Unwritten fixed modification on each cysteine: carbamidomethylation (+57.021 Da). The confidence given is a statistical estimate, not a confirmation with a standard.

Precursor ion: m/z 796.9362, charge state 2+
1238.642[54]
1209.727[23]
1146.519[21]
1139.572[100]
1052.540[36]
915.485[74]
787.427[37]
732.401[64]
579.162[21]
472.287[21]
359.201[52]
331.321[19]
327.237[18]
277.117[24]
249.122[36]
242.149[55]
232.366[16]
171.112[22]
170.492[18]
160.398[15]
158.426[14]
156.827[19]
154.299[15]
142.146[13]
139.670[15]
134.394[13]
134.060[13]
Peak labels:
ion	m/z
b2	171.112
b3	242.149
y3	359.201
y4	472.287
y7	787.427
y8	915.485
y9	1052.540
y10	1139.572
y11	1238.642
Hits:
  LGAIVSHQSEVIPSR (prob. 99%)
Calculated mass: 1591.8682 Da; Mass error: -6.5 ppm; Explained intensity: 54%; Bonds covered: 9 of 14; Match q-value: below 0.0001; Protein: Pyridoxine/pyridoxamine 5'-phosphate oxidase (pdxH, A5FB76); Protein's organism: Flavobacterium johnsoniae; Neutral mass: 1591.858 Da

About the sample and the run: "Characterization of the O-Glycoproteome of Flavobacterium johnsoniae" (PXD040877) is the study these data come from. The specimen is from Flavobacterium johnsoniae UW101. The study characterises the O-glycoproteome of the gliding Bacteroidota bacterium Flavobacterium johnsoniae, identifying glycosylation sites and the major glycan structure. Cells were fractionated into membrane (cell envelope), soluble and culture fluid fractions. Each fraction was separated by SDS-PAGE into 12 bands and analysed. Sample conditions: strain: UW101; material: soluble fraction; extract: SDS-PAGE gel bands, trypsin digest. The peptides come from proteins digested with trypsin. Recorded on Orbitrap Fusion Lumos.